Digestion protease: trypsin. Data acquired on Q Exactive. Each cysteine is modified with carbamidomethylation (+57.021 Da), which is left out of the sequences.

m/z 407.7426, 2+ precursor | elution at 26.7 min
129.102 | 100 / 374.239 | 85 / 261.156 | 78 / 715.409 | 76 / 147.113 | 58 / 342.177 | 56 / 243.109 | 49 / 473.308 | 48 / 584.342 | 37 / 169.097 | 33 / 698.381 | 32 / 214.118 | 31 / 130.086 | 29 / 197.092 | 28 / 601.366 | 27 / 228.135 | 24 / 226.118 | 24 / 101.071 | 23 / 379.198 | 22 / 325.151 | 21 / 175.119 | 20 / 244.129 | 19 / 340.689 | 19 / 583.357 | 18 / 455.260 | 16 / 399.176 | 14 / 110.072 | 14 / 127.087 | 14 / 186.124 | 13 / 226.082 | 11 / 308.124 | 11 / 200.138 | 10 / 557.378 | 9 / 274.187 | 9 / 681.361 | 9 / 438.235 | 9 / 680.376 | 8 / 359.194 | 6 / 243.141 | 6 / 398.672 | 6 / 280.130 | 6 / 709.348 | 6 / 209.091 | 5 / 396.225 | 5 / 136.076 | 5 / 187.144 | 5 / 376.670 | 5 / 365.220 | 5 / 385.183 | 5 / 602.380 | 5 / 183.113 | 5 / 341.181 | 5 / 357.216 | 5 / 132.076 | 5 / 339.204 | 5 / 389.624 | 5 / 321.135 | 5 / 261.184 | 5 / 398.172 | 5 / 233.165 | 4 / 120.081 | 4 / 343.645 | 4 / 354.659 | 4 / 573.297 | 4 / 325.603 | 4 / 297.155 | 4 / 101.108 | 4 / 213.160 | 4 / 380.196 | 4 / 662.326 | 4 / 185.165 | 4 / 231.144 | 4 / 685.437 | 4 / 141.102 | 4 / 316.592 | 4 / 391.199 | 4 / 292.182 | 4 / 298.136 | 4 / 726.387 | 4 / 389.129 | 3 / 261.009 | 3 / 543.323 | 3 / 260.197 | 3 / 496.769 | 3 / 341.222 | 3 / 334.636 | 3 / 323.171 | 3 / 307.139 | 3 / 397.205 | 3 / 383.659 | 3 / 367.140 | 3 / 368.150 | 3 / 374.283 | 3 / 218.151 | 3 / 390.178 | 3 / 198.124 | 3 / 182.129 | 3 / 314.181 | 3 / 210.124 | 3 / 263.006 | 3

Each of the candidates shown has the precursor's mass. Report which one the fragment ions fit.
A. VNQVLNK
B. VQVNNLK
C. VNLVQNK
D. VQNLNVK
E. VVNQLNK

It is A, VNQVLNK. The counts of b and y ions that match are 8 for A, 5 for B, 5 for C, 6 for D and 4 for E.

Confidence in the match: high, 99%
Matched peaks:
129.102 y1-H2O
374.239 y3
261.156 y2
715.409 y6
147.113 y1
342.177 b3
243.109 internal-NQ
473.308 y4
584.342 y5-NH3
698.381 y6-NH3
214.118 b2
130.086 y1-NH3
197.092 b2-NH3
601.366 y5
228.135 internal-QV
101.071 imm(Q)
325.151 b3-NH3
244.129 y2-NH3
455.260 internal-NQVL
186.124 a2
200.138 internal-QV-CO
357.216 y3-NH3
101.108 imm(K)
213.160 internal-VL
185.165 internal-VL-CO
314.181 a3